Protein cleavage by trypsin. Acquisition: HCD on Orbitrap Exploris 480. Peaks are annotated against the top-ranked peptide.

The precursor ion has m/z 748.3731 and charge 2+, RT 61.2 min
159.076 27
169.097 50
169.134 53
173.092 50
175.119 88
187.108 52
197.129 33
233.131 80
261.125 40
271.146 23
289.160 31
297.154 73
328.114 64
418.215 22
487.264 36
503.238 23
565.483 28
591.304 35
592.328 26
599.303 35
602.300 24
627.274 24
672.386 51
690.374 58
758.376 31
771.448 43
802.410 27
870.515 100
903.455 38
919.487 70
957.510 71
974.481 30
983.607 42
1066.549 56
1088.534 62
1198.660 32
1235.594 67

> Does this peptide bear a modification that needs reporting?
None.

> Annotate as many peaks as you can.
- 173.09: b2
- 175.12: y1
- 591.30: y5
- 690.37: y6
- 919.49: y8
- 1066.55: y9

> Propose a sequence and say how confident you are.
{"TAEQFTQVTSIDR": "confident, 99%"}

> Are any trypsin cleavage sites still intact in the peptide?
No site was missed.

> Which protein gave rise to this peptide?
Phosphoenolpyruvate carboxykinase [GTP] (pckG, Q1LHC7), residues 568 to 580.

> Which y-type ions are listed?
y1, y5, y6, y8 and y9.